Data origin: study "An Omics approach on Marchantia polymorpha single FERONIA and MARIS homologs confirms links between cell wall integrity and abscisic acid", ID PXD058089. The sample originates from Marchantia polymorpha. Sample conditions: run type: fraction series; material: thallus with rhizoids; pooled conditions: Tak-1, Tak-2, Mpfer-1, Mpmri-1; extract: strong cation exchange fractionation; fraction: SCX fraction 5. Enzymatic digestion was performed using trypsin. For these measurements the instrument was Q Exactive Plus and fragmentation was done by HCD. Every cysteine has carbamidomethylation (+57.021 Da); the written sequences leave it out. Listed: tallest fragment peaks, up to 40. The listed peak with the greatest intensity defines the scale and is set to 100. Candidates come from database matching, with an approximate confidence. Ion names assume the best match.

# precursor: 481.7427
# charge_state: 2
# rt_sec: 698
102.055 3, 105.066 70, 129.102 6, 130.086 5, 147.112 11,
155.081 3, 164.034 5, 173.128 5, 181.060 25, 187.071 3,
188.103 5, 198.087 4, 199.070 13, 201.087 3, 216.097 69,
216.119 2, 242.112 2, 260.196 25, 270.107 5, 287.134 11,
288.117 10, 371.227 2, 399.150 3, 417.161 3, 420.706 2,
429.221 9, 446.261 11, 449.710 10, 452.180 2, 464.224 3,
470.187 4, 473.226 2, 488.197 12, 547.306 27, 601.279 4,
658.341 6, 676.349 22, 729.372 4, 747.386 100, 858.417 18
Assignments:
y(1) +K 147.112
y(2) +I 260.196
y(4) +GE 446.261
y(5) +T 547.306
y(6) +E 676.349
y(7) +A 747.386
b(2) +SQ 216.097
b(3) +A 287.134
y(1)-H2O 129.102
y(1)-NH3 130.086
y(3)-H2O 371.227
y(6)-H2O 658.341
y(7)-H2O 729.372
y(8)-NH3 858.417
y(8)-H2O^2 429.221
b(2)-H2O 198.087
b(2)-NH3 199.070
b(3)-NH3 270.107
b(4)-NH3 399.150
a(2) 188.103
precursor-NH3^2 473.226
int. GE 187.071
int. AE 201.087
int. ETG 288.117
int. ETGE 417.161
imm E 102.055
Top hit: SQAETGEIK
Confidence in the match: confident, 99%
Mods: none
Error: -0.8 ppm
Matched intensity: 72%
Bonds covered: 6 of 8
Taxon: Marchantia polymorpha
Measured neutral mass: 961.471 Da